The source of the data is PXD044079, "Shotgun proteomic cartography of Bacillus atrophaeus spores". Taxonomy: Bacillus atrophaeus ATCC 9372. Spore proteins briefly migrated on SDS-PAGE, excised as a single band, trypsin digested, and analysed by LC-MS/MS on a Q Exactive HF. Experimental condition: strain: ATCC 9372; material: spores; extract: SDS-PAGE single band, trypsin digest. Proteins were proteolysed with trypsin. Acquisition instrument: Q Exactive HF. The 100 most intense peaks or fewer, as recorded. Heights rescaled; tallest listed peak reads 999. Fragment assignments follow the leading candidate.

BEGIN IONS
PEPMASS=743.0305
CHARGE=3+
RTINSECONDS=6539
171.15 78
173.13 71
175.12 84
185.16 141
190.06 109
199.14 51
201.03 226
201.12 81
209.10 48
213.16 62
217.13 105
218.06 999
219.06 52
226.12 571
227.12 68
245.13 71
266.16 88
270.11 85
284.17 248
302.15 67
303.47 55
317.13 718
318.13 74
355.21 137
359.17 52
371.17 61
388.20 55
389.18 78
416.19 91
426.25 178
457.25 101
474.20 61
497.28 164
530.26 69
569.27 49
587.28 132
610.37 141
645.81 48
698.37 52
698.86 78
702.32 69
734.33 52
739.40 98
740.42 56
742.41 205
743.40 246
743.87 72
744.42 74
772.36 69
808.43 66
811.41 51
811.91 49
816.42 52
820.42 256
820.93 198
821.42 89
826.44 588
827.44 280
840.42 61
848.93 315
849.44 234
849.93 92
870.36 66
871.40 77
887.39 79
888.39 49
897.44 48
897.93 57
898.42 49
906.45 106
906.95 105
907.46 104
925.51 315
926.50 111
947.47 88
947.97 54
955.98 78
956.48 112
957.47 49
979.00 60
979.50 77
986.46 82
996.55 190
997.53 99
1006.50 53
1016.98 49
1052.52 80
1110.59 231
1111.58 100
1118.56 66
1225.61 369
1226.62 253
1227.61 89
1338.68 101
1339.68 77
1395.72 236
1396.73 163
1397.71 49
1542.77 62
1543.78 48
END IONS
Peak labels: 284.17 = y2 +HK; 355.21 = y3 +A; 426.25 = y4 +A; 497.28 = y5 +A; 610.37 = y6 +L; 739.40 = y7 +E; 826.44 = y8 +S; 925.51 = y9 +V; 996.55 = y10 +A; 1110.59 = y11 +N; 1225.61 = y12 +D; 1338.68 = y13 +L; 1395.72 = y14 +G; 698.37 = y14(2+); 1542.77 = y15 +F; 820.42 = y16(2+) +P; 848.93 = y17(2+) +G; 906.45 = y18(2+) +D; 955.98 = y19(2+) +V; 218.06 = b2 +GC(cam); 317.13 = b3 +V; 416.19 = b4 +V; 266.16 = y2-18; 808.43 = y8-18; 811.41 = y16-18(2+); 840.42 = y17-17(2+); 897.44 = y18-18(2+); 947.47 = y19-17(2+); 190.06 = a2; 388.20 = a4; 171.15 = VV-28 internal; 199.14 = VV internal; 209.10 = AH internal; 217.13 = PF-28 internal; 245.13 = PF internal; 270.11 = DGP internal; 302.15 = GPF internal; 359.17 = GPFG internal; 530.26 = PFGLD internal; 219.06 = b2+i; 318.13 = b3+i; 811.91 = y16-18(2+)+i; 820.93 = y16(2+)+i; 827.44 = y8+i; 849.44 = y17(2+)+i; 897.93 = y18-18(2+)+i; 906.95 = y18(2+)+i; 907.46 = y18(2+)+2i; 956.48 = y19(2+)+i; 1226.62 = y12+i; 1339.68 = y13+i; 1396.73 = y14+i; 1543.78 = y15+i
Hits:
1. GC(cam)VVDGPFGLDNAVSELAAAHK [very strong]
Modifications: carbamidomethylation on C2
Chemical formula: C96H151N27O32S
Calculated mass: 2226.0739 Da
Precursor mass error: -1.9 ppm
Share of listed intensity explained: 66%
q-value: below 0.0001
Protein: Phosphate butyryltransferase (BATR1942_10350, A0ABM5LYY8)
Residues: 205-226
Observed mass: 2226.070 Da
Residues the ladder does not order: G1-C2, H21-K22